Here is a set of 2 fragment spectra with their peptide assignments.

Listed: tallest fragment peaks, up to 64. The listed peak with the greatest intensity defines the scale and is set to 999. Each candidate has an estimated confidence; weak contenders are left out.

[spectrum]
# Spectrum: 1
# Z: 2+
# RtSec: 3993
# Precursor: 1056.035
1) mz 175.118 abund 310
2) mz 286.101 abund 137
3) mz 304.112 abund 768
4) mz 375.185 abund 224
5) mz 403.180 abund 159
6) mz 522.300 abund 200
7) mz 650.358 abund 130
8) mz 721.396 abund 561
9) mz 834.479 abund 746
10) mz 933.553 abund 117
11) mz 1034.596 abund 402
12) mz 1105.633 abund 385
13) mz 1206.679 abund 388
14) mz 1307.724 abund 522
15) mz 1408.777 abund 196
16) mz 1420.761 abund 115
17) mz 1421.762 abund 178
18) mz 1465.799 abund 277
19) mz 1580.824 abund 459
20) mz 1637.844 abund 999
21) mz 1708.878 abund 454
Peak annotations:
y1 +R: 175.118
y4 +SIF: 522.300
y5 +Q: 650.358
y6 +A: 721.396
y7 +L: 834.479
y8 +V: 933.553
y9 +T: 1034.596
y10 +A: 1105.633
y11 +T: 1206.679
y12 +T: 1307.724
y13 +T: 1408.777
y14 +G: 1465.799
y15 +D: 1580.824
y16 +G: 1637.844
y17 +A: 1708.878
b3 +TSD: 304.112
b4 +V: 403.180
b3-H2O: 286.101
a4: 375.185
Likeliest peptide: TSDVAGDGTTTATVLAQSIFR, 0.99
Modified residues: none; Molecular formula: C89H147N25O34; Calculated monoisotopic mass: 2110.0542 Da; Residues the ladder does not order: T1-D3, S18-F20

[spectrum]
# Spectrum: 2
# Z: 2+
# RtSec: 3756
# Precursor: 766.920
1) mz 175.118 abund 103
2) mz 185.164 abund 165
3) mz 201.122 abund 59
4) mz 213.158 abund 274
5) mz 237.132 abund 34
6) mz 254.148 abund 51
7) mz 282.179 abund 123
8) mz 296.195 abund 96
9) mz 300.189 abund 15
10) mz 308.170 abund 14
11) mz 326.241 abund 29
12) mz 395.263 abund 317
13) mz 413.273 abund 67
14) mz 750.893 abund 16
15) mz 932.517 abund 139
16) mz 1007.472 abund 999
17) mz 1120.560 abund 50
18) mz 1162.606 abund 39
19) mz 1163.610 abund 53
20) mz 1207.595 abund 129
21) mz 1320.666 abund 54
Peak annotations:
y1 +R: 175.118
y9: 1007.472
y10 +I: 1120.560
y11 +S: 1207.595
y12 +L: 1320.666
b2 +VL: 213.158
b3 +L: 326.241
b4 +S: 413.273
b4-H2O: 395.263
a2: 185.164
LS internal: 201.122
Likeliest peptide: VLLSIPSELGYGER, 0.90
Modified residues: none; Molecular formula: C69H113N17O22; Calculated monoisotopic mass: 1531.8246 Da; Residues the ladder does not order: V1-L2, P6-E13

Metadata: The digestion used trypsin. Acquisition instrument: Q Exactive.